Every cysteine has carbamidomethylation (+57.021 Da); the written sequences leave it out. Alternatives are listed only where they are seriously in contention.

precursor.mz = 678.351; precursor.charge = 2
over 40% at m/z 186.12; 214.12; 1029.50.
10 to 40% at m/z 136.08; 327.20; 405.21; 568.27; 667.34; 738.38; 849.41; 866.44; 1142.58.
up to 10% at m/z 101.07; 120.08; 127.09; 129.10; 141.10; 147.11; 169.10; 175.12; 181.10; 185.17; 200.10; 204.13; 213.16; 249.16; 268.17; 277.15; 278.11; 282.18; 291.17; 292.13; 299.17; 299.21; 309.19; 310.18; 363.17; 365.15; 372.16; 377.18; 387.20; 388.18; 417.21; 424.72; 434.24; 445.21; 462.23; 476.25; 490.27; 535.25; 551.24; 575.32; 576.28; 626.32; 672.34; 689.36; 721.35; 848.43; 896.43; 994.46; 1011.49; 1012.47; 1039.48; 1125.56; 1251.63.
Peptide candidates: {"NVLYQAVYNSGK": "99%"}
Chemical formula: C61H94N16O19
Theoretical neutral mass: 1354.6881 Da
Intensity explained: 92%
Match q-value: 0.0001
Observed mass: 1354.687 Da
What each peak is: a2 at 186.12; b2 at 214.12; y9 at 1029.50; b3 at 327.20; y10 at 1142.58; y7 at 738.38; y5 at 568.27; y8 at 866.44; y4 at 405.21; y6 at 667.34; y8-NH3 at 849.41; Imm-Y at 136.08; internal-LY-CO at 249.16; y3 at 291.17; internal-YQ at 292.13; internal-YQA at 363.17; internal-LYQA at 476.25; y2 at 204.13; internal-LY at 277.15; y10-NH3 at 1125.56; a3 at 299.21; Imm-Q at 101.07; y8-H2O 2+ at 424.72; y8-H2O at 848.43; b3-H2O at 309.19; internal-YQAV at 462.23; b3-NH3 at 310.18; y4-NH3 at 388.18; internal-QAV at 299.17; y5-NH3 at 551.24; b4 at 490.27; internal-YN at 278.11; y9-NH3 at 1012.47; y1-H2O at 129.10; y1 at 147.11; b6 at 689.36; internal-QA at 200.10; internal-VL-CO at 185.17; y7-NH3 at 721.35; y4-H2O at 387.20; internal-VYN at 377.18; internal-VL at 213.16; y9-H2O at 1011.49; internal-YNS at 365.15; b6-NH3 at 672.34

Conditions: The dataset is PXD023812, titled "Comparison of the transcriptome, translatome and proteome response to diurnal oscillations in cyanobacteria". organism=Synechocystis sp. PCC 6803 substr. GT-I. Enzymatic digestion was performed using trypsin. Instrument: Q Exactive HF; fragmentation: HCD.